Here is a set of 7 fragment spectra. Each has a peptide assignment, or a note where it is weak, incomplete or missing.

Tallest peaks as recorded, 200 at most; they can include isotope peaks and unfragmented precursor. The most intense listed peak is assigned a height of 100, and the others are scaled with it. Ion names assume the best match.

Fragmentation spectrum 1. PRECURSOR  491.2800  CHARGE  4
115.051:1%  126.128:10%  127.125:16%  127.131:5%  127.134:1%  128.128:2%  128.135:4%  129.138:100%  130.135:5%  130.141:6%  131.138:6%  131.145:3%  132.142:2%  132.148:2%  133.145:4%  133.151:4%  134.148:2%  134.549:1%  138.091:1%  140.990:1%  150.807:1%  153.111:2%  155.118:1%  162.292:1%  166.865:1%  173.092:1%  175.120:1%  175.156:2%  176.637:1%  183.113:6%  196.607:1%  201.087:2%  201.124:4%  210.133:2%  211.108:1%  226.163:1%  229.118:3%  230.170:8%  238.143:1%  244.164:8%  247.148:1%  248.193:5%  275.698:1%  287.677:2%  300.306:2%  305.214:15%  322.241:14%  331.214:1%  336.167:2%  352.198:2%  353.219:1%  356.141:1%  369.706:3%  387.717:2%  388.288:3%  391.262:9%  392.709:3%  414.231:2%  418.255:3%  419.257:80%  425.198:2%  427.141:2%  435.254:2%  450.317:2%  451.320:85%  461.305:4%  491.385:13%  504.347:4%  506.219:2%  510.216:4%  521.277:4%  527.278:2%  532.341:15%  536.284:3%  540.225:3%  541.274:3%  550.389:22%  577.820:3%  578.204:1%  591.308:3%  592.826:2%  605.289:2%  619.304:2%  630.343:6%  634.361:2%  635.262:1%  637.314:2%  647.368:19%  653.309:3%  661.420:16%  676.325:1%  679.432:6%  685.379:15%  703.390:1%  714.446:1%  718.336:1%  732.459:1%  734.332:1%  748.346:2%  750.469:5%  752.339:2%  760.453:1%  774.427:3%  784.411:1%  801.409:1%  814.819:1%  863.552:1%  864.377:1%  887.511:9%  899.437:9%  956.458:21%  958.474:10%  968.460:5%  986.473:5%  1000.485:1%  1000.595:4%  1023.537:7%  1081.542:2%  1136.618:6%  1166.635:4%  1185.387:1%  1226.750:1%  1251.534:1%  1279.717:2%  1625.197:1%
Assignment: no reliable match

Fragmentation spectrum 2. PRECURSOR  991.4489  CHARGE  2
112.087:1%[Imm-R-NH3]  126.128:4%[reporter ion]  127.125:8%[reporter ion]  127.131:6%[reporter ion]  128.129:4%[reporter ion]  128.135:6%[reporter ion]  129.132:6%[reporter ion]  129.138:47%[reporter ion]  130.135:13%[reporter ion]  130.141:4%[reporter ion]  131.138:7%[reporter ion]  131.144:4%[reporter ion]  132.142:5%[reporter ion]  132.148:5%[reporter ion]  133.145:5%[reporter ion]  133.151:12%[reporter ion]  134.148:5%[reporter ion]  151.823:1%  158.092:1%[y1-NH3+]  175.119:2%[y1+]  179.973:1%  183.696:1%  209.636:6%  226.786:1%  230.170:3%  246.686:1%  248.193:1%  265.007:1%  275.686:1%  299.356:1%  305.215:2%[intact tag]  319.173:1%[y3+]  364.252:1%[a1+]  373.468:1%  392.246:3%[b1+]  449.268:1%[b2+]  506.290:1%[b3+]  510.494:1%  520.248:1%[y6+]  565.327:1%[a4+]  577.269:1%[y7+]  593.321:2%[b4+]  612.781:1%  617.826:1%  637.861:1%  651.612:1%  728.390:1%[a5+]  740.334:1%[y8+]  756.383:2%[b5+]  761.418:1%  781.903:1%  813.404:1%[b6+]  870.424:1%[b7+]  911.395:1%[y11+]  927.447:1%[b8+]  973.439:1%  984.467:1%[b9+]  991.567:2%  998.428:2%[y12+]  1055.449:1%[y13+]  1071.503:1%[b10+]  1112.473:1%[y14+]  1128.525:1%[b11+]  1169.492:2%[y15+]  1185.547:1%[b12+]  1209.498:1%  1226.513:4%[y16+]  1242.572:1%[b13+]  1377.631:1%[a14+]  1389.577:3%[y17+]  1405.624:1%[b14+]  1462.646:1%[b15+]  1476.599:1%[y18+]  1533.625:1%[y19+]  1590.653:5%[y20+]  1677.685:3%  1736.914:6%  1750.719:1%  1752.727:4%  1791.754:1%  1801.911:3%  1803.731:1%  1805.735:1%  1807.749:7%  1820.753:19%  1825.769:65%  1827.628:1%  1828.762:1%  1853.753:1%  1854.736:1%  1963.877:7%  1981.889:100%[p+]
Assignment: [TMTpro]-SGGSYGGGGSGGGYGGGSGSR [high]
Modifications: a TMTpro tag on the N-terminus
Formula: C73[13C]7H121N25[15N]2O32
Share of listed intensity explained: 67%
Bonds covered: 17 of 20
Peptide ends: one end was not made by the enzyme
Order taken from the database: G16-S18, G19-S20

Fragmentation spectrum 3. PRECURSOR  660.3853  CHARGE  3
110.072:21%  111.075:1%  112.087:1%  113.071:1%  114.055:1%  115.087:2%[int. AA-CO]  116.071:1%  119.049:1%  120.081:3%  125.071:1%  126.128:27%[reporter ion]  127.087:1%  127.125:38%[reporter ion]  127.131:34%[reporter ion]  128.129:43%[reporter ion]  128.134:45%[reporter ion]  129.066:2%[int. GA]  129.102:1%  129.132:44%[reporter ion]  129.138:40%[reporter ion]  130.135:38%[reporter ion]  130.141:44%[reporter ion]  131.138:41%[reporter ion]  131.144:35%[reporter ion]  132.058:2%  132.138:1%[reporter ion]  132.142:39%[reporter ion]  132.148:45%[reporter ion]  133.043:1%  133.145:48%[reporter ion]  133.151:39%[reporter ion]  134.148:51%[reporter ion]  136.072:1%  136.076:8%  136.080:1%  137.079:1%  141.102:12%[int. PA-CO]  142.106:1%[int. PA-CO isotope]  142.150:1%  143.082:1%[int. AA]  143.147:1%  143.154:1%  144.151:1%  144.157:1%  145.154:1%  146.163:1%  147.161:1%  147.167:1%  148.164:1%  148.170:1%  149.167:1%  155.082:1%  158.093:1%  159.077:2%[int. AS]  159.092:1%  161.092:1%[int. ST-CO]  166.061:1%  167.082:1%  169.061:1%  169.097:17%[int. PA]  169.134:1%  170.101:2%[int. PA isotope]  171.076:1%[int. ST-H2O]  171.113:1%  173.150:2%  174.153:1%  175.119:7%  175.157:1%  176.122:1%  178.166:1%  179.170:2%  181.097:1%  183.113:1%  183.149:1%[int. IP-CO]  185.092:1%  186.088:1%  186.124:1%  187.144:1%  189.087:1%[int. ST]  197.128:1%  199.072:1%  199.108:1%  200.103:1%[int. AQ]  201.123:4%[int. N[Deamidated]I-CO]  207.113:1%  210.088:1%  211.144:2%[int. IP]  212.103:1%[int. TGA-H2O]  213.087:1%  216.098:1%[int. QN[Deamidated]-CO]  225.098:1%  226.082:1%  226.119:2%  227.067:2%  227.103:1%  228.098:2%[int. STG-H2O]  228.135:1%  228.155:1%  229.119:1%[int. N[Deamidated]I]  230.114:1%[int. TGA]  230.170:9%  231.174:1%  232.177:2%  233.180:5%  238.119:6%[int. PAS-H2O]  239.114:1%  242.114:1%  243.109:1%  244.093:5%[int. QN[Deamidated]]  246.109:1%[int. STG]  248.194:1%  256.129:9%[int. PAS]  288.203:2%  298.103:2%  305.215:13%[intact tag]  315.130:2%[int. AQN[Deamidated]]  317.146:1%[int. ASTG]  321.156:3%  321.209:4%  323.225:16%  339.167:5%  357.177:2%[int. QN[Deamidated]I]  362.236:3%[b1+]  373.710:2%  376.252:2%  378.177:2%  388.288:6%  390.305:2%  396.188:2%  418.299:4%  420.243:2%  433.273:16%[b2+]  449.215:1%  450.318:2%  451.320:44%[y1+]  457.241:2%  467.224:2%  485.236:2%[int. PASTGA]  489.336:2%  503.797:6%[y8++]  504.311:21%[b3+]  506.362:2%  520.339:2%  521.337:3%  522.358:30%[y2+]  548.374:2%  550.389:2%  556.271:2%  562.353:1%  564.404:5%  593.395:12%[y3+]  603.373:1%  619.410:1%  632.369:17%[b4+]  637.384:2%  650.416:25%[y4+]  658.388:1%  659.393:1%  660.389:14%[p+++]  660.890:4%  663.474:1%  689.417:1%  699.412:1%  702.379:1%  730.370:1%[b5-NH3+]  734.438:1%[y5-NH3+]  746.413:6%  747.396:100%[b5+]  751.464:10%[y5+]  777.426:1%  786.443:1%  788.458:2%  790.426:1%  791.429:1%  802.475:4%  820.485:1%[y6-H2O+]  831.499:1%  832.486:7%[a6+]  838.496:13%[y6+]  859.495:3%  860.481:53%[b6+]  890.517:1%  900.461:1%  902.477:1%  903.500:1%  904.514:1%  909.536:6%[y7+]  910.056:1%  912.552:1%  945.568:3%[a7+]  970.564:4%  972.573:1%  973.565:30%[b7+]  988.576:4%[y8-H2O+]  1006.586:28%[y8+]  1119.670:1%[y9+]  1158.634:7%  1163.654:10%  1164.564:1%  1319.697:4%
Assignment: [TMTpro]-GAAQN[Deamidated]IIPASTGAAK[TMTpro] [high]
Modifications: a TMTpro tag on the N-terminus, deamidation on N5 and a TMTpro tag on K15
Formula: C74[13C]14H149N19[15N]4O27
Share of listed intensity explained: 82%
Bonds covered: 14 of 14
Order taken from the database: none

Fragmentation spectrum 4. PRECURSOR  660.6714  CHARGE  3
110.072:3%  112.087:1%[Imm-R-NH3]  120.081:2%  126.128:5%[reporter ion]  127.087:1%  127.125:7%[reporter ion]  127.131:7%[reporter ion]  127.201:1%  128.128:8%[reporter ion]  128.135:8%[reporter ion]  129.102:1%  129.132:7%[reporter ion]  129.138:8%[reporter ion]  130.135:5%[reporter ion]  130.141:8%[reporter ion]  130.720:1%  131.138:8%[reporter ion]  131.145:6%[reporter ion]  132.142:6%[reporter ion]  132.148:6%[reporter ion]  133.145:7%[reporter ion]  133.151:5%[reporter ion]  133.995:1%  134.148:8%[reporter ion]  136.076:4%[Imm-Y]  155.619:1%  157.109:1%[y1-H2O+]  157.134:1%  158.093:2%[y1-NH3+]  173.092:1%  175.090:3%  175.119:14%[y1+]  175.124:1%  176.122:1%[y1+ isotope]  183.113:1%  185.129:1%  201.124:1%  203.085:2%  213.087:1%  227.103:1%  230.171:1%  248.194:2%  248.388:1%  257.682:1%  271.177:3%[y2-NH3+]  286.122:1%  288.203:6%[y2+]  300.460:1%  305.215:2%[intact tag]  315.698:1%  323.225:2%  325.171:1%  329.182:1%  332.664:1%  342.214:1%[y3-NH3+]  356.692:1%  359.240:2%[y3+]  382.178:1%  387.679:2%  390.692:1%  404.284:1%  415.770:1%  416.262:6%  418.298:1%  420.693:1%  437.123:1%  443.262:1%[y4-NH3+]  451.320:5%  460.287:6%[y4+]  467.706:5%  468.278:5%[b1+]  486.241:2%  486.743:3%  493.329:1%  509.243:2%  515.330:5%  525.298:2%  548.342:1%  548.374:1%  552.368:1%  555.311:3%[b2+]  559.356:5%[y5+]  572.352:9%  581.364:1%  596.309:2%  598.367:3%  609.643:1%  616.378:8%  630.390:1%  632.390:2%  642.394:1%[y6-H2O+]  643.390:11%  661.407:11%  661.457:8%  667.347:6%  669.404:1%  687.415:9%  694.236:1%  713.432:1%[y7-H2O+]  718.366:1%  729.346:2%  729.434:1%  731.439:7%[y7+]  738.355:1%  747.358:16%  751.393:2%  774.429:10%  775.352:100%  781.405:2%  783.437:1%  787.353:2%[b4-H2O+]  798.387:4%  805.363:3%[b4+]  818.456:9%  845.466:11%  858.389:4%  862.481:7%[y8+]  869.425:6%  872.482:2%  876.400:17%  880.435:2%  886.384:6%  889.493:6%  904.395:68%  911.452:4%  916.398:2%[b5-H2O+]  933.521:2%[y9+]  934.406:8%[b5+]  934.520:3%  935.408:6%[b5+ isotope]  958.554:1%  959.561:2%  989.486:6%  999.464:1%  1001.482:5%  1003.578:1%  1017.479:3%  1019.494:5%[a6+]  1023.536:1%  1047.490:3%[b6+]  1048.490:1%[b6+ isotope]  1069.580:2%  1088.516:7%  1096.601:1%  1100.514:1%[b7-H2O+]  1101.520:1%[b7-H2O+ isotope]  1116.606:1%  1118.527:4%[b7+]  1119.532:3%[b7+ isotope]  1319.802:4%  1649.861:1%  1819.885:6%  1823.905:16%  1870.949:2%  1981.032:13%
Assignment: [TMTpro]-YSPEEIAMATVTALR, carrying an aluminium ion in place of three protons (+23.958 Da) at an undetermined site [fairly high]

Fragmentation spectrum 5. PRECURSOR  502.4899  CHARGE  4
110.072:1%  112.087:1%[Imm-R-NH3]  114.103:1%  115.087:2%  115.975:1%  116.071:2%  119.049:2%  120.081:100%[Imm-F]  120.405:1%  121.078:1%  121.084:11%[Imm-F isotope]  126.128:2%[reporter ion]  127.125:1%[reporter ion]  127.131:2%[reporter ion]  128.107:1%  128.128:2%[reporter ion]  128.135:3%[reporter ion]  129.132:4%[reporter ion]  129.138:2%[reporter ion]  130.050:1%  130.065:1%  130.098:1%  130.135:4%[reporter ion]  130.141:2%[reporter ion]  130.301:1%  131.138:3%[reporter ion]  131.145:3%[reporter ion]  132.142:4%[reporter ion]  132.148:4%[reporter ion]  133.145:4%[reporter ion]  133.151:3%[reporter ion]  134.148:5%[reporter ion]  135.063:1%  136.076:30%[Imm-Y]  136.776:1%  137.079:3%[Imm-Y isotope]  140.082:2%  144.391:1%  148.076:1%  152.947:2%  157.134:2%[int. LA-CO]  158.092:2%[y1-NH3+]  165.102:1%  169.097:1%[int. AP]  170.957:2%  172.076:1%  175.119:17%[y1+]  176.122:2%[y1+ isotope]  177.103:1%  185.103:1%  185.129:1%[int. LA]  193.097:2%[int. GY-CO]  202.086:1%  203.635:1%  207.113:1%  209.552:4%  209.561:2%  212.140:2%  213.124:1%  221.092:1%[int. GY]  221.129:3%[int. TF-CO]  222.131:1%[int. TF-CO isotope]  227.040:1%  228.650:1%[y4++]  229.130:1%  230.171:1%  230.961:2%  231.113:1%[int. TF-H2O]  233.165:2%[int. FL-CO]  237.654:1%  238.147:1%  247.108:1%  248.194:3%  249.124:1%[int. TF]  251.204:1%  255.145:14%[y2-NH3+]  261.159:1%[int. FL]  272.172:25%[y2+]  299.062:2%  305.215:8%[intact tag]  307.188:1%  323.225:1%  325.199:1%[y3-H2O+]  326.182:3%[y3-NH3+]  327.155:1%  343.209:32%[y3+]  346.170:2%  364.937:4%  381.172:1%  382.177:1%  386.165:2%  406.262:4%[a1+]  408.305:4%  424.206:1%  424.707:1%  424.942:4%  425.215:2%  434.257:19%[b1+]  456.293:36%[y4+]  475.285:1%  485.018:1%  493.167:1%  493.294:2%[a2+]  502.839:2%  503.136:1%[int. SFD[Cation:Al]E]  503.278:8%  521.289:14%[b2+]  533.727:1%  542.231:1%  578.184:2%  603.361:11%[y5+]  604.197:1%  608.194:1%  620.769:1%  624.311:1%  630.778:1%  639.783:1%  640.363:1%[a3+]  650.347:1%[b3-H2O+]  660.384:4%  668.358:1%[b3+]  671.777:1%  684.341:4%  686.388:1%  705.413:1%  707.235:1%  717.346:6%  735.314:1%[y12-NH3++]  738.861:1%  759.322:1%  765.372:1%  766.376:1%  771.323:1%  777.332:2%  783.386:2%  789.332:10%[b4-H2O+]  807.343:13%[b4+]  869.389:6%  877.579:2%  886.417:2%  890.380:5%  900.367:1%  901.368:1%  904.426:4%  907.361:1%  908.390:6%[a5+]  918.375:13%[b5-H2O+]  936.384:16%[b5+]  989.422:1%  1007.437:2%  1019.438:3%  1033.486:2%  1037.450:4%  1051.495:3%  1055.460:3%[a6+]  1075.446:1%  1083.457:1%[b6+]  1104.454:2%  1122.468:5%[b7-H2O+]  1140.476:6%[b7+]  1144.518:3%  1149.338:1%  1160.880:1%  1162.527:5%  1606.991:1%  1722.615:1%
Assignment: [TMTpro]-ESFDEFGYTFLAPR, carrying an aluminium ion in place of three protons (+23.958 Da) at an undetermined site [fairly high]

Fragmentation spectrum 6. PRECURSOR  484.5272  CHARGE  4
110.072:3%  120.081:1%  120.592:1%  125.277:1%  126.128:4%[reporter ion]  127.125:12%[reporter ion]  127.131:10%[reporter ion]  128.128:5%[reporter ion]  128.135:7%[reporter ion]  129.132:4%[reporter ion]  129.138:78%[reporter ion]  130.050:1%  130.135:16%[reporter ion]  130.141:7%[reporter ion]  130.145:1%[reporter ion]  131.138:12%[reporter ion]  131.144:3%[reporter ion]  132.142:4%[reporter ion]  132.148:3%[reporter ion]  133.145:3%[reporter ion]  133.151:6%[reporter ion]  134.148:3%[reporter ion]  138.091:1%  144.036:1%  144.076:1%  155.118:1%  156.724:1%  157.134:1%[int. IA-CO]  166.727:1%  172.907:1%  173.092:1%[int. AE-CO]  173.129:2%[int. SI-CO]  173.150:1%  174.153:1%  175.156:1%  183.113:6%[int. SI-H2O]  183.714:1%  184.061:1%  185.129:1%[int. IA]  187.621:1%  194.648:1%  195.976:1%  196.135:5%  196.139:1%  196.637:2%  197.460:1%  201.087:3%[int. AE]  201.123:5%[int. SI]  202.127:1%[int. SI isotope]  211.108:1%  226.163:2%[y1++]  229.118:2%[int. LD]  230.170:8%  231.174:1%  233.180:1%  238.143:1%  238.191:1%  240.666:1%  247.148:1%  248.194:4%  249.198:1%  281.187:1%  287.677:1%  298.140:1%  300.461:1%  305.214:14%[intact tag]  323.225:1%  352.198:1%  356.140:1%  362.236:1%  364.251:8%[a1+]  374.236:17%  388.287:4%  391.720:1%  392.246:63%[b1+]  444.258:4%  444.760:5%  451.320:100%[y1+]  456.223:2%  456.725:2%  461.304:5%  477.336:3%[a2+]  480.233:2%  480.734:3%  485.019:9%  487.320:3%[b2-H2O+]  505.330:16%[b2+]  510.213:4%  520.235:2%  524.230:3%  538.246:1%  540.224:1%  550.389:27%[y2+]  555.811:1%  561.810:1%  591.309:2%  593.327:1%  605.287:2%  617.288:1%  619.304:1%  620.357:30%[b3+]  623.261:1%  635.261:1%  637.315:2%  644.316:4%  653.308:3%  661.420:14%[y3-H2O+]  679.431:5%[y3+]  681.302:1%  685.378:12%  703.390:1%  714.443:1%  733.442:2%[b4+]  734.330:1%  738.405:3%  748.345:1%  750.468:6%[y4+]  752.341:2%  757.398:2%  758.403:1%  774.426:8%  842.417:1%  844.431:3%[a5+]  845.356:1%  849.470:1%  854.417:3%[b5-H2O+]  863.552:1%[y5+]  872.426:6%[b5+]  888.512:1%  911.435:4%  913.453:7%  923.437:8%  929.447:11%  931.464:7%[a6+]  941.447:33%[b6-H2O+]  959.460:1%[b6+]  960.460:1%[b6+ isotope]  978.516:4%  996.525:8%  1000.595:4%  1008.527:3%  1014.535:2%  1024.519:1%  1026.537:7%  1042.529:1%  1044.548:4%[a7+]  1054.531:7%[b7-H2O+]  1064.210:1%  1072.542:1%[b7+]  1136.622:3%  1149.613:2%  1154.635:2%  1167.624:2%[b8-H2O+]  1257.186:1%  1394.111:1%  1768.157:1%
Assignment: [TMTpro]-SLDLDSIIAEVK[TMTpro] + an aluminium ion in place of three protons (+23.958 Da) (site open) [fairly high]

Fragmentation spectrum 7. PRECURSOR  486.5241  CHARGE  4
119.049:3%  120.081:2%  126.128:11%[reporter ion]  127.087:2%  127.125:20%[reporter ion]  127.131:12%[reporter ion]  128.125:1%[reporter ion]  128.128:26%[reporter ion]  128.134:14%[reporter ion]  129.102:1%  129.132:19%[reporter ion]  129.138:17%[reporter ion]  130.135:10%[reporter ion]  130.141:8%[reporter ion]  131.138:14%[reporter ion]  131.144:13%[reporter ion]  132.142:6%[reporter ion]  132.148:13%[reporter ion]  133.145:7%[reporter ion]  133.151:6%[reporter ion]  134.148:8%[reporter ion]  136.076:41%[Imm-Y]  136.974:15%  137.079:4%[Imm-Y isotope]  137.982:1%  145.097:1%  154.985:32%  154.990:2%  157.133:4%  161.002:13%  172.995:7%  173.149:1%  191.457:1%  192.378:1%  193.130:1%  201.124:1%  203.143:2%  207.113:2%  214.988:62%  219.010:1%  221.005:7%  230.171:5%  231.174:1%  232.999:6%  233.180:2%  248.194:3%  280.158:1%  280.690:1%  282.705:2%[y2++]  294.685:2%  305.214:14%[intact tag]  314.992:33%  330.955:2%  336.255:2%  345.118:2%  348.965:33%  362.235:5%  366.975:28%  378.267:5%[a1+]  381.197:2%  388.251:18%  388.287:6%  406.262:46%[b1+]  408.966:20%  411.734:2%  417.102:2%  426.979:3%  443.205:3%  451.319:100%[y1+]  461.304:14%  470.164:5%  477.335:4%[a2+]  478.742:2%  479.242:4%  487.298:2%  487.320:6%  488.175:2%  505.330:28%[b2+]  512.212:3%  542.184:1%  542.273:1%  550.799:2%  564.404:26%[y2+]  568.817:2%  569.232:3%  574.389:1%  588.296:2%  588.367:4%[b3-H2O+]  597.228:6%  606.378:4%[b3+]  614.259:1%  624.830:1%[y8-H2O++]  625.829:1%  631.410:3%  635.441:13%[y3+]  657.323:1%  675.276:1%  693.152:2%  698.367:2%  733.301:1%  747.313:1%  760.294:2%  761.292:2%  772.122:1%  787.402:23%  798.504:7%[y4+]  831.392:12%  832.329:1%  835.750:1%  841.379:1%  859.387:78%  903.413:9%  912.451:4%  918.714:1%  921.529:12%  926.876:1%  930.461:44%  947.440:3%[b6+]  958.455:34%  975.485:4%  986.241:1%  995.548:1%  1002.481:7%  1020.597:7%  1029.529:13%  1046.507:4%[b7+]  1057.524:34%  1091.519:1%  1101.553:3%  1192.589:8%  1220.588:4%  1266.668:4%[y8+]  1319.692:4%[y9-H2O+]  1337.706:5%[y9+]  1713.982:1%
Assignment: [TMTpro]-TVTAMDVVYALK[TMTpro] plus an aluminium ion in place of three protons (+23.958 Da), site not determined [fairly high]

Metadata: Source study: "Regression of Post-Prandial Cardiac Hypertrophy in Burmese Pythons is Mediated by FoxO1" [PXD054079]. The sample comes from Python bivittatus. Protease: trypsin. The measurements were made on Q Exactive HF-X. Multiply charged fragments may be listed at their singly charged m/z, since the data were charge-deconvoluted.